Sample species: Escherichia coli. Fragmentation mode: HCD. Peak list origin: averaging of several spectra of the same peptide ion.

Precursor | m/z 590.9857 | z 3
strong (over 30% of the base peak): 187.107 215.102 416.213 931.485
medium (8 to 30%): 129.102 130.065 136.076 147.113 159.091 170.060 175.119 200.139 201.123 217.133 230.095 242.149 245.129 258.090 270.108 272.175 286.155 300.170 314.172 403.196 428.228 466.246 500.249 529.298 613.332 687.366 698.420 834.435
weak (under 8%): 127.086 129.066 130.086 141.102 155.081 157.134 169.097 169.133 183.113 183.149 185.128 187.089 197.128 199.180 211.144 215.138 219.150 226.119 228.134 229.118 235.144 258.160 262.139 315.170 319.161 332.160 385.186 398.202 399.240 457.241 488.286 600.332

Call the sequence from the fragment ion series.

Since the precursor at m/z 590.9857 has charge 3+, its neutral mass is 1769.935 Da.

Reading from the C-terminal end, the y series starts at water plus a proton (19.018):
y1 147.113: +128.095 = K
y2 262.139: +115.026 = D
y3 319.161: +57.022 = G
y4 416.213: +97.052 = P
y5 529.298: +113.085 = L/I
y6 600.332: +71.034 = A
y7 687.366: +87.034 = S
y8 834.435: +147.069 = F
y9 931.485: +97.050 = P
Mass difference, last y ion to MH+: 839.46 = a gap of unknown composition

b fragments, read from the N-terminus, starting with one proton (1.007):
b2 215.102: +214.095 = a gap that may be D + V (this step gives no order)
b3 314.172: +99.070 = V
b4 500.249: +186.077 = W
b5 613.332: +113.083 = L/I

The complement of y 931.485 lies 227.13 from b 613.332: a gap that may be A + R, or L/I + N, or Q + V (this step gives no order)

That gives <gap 214.095>VWL<gap 227.13>PFSALPGDK; these steps do not settle the rest. Leu and Ile weigh the same, so both are written L.

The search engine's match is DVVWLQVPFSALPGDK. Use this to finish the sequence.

The gap of 214.095 is DV, calculated 214.095.
The gap of 227.13 is QV, calculated 227.127.
The whole peptide comes to 1769.935 Da, against 1769.935 measured.

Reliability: 0.99
Assigned peaks:
416.213 → y(4)
187.107 → a(2)
215.102 → b(2)
931.485 → y(9)
687.366 → y(7)
217.133 → internal-PF-CO
159.091 → imm. W
314.172 → b(3)
286.155 → internal-VW
242.149 → internal-LQ
500.249 → b(4)
466.246 → y(9)(2+)
834.435 → y(8)
428.228 → internal-WLQ
272.175 → internal-WL-CO
129.102 → y(1)-H2O
613.332 → b(5)
245.129 → internal-PF
403.196 → internal-PFSA
270.108 → internal-PGD
529.298 → y(5)
200.139 → internal-QV-CO
300.170 → internal-WL
147.113 → y(1)
183.149 → internal-LP-CO
600.332 → y(6)
228.134 → internal-QV
127.086 → internal-PG-CO
398.202 → y(4)-H2O
332.160 → internal-PFS
185.128 → internal-AL
197.128 → internal-VP
319.161 → y(3)
211.144 → internal-LP
157.134 → internal-AL-CO
130.086 → y(1)-NH3
258.160 → internal-VW-CO
262.139 → y(2)
457.241 → y(9)-H2O(2+)
399.240 → internal-VWL
155.081 → internal-PG
315.170 → b(3)+i
169.133 → internal-VP-CO